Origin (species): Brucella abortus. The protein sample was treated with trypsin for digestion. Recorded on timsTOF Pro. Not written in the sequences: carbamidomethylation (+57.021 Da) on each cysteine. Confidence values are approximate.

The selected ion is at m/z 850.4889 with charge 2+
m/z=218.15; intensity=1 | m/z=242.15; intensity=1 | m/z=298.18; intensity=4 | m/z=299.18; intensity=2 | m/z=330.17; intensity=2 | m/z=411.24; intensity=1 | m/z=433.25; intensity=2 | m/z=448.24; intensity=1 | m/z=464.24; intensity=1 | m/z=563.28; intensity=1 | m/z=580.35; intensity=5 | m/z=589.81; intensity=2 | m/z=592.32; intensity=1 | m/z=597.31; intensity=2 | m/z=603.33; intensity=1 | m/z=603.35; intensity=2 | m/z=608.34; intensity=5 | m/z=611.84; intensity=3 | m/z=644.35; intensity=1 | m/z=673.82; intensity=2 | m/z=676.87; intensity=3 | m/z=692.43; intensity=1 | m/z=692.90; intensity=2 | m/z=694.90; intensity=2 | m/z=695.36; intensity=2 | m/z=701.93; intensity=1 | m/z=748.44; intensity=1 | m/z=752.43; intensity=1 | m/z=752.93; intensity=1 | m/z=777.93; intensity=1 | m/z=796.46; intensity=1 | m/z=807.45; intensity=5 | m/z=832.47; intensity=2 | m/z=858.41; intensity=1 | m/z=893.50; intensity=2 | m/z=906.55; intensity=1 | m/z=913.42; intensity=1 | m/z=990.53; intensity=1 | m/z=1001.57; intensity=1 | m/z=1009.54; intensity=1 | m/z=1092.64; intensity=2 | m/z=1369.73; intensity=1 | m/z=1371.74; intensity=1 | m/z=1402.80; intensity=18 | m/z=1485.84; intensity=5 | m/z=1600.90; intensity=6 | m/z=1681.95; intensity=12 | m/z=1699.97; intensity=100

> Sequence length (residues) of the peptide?
Number of residues: 16.

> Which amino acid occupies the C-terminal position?
That is lysine (K).

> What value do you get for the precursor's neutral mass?
Neutral mass: 1698.963 Da; formula: (m/z − 1.00728) × 2.

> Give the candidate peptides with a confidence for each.
1) VPTPNVSVVDLTFIAK (99%)

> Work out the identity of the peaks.
218.15 y2
298.18 b3
330.17 internal DLT
433.25 internal TFIA
580.35 a6
608.34 b6
692.43 y6
692.90 y13-H2O 2+
695.36 b7
752.43 y14 2+
752.93 y14 2+ M+1
807.45 y7
893.50 b9
990.53 b10-H2O
1092.64 y10
1369.73 b13
1402.80 y13
1485.84 y14-H2O
1600.90 y15
1699.97 parent

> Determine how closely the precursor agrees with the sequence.
+4.5 ppm, based on a calculated m/z of 850.4851.